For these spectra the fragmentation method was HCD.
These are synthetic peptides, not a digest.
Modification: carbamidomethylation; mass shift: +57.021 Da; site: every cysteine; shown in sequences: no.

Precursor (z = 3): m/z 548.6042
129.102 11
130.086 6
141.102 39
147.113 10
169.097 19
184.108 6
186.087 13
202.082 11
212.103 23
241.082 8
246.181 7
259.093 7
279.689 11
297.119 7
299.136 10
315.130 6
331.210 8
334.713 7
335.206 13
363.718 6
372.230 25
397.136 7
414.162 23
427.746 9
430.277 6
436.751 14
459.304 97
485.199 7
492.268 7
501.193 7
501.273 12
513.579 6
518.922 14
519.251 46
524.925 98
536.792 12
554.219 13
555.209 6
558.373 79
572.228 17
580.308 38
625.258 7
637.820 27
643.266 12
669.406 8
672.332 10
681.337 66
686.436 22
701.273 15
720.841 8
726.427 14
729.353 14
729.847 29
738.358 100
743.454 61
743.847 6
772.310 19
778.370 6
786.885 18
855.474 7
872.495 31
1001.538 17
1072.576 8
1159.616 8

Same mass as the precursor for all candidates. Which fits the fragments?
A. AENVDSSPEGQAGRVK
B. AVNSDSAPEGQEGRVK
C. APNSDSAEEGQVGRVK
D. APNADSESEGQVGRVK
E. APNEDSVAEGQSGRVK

Candidate C.

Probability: 99%
Peak annotations:
- y1-18, 129.10
- y1-17, 130.09
- a2, 141.10
- y1, 147.11
- b2, 169.10
- PN-28 internal, 184.11
- GQ internal, 186.09
- NS internal, 202.08
- PN internal, 212.10
- EE-18 internal, 241.08
- y2, 246.18
- EE internal, 259.09
- y5(2+), 279.69
- EGQ-18 internal, 297.12
- PNS internal, 299.14
- EGQ internal, 315.13
- y6-17(2+), 335.21
- y7-17(2+), 363.72
- y7(2+), 372.23
- PNSD internal, 414.16
- y8-18(2+), 427.75
- y8(2+), 436.75
- y4, 459.30
- b5, 485.20
- y9-18(2+), 492.27
- PNSDS internal, 501.19
- y9(2+), 501.27
- y15(3+), 524.93
- y10(2+), 536.79
- b6-18, 554.22
- b6-17, 555.21
- y5, 558.37
- b6, 572.23
- y11(2+), 580.31
- b7-18, 625.26
- y12(2+), 637.82
- b7, 643.27
- y6-17, 669.41
- y13-18(2+), 672.33
- y13(2+), 681.34
- y6, 686.44
- y7-17, 726.43
- y14-18(2+), 729.35
- y14-17(2+), 729.85
- y14(2+), 738.36
- y7, 743.45
- b8, 772.31
- y15-17(2+), 778.37
- y15(2+), 786.89
- y8-17, 855.47
- y8, 872.50
- y9, 1001.54
- y10, 1072.58
- y11, 1159.62